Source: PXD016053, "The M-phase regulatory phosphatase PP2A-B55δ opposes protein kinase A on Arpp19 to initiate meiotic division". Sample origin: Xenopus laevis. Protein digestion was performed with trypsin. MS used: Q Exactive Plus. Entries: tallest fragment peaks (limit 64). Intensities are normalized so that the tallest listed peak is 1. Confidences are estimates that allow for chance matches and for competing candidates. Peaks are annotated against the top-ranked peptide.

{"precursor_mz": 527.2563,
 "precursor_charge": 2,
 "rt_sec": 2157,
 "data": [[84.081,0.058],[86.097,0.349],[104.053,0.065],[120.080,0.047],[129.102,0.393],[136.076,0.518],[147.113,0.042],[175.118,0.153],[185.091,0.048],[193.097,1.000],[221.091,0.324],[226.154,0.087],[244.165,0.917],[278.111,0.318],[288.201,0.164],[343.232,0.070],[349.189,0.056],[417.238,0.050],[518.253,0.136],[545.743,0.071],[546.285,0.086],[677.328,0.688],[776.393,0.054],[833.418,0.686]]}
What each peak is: 175.118 -> y1, 288.201 -> y2, 417.238 -> y3, 546.285 -> y4, 677.328 -> y5, 776.393 -> y6, 833.418 -> y7, 221.091 -> b2, 278.111 -> b3, 193.097 -> a2, 518.253 -> precursor-18(2+), 86.097 -> imm. L/I, 104.053 -> imm. M, 136.076 -> imm. Y
What it could be:
1) GYGVMEEIR (confidence 99%)
Calculated mass: 1052.4961 Da | Bond coverage: 7 of 8 | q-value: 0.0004 | Order not shown by the fragments: G1-Y2